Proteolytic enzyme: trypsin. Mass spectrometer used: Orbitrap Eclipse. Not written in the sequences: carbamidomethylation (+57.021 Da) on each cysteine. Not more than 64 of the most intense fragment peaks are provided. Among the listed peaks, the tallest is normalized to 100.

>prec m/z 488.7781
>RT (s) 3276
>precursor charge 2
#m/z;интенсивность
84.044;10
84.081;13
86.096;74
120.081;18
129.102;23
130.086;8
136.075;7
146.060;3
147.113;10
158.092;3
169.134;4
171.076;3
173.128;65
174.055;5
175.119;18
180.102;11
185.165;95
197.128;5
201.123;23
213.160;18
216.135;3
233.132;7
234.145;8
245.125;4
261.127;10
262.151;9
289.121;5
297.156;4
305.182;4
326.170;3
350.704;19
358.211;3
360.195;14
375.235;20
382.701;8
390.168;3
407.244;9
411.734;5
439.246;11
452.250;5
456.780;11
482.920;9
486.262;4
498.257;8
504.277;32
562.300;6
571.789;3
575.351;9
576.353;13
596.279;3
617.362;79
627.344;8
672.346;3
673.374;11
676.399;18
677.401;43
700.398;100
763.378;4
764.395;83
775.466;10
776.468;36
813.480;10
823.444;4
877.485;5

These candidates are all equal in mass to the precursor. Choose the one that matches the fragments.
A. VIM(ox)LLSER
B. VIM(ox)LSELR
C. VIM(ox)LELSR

C, that is, VIM(ox)LELSR. The matched b and y ions number 9 for A, 9 for B and 11 for C.

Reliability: secure
Interpreted peaks: 84.044 imm E-H2O; 86.096 imm L/I; 158.092 y1-NH3; 173.128 LS-CO internal; 175.119 y1; 185.165 a2; 201.123 LS internal; 213.160 b2; 233.132 IM(ox)-CO internal; 245.125 y2-NH3; 261.127 IM(ox) internal; 262.151 y2; 350.704 y6-CH4SO²⁺; 358.211 y3-NH3; 360.195 b3; 375.235 y3; 382.701 y6²⁺; 390.168 M(ox)LE internal; 407.244 y7-CH4SO²⁺; 439.246 y7²⁺; 456.780 precursor-CH4SO²⁺; 486.262 y4-H2O; 504.277 y4; 617.362 y5; 700.398 y6-CH4SO; 764.395 y6; 813.480 y7-CH4SO; 877.485 y7